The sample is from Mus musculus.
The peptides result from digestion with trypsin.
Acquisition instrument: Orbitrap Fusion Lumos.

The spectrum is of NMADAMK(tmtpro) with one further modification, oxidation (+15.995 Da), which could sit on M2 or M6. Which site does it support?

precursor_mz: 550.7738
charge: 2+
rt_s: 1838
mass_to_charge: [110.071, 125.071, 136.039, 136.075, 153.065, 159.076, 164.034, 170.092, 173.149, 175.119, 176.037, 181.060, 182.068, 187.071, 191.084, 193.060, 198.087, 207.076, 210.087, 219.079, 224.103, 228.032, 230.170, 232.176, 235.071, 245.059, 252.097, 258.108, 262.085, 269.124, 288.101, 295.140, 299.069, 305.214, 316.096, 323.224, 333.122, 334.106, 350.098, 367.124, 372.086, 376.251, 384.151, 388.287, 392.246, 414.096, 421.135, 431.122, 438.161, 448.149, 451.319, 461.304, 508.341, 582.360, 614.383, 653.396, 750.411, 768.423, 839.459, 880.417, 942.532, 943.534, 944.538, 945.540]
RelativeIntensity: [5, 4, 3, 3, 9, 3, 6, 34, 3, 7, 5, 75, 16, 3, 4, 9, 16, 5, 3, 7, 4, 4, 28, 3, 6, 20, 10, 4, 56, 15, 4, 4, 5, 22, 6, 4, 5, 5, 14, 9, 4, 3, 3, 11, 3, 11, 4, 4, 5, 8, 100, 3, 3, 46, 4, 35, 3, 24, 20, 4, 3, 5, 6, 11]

What is seen for b2 at 262.085, y2 at 582.360 and y3 at 653.396 fits M2 and does not fit M6. M2 bears the modification, and the peptide is NM(ox)ADAMK(tmtpro).

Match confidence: very high
Explained peaks:
* 159.076 = internal AD-CO
* 187.071 = internal AD
* 191.084 = internal M(ox)A-CO
* 198.087 = b2-CH4SO
* 219.079 = internal M(ox)A
* 245.059 = b2-NH3
* 258.108 = internal ADA
* 262.085 = b2
* 269.124 = b3-CH4SO
* 305.214 = tag ion
* 316.096 = b3-NH3
* 333.122 = b3
* 334.106 = internal M(ox)AD
* 384.151 = b4-CH4SO
* 431.122 = b4-NH3
* 448.149 = b4
* 451.319 = y1
* 582.360 = y2
* 653.396 = y3
* 750.411 = y4-H2O
* 768.423 = y4
* 839.459 = y5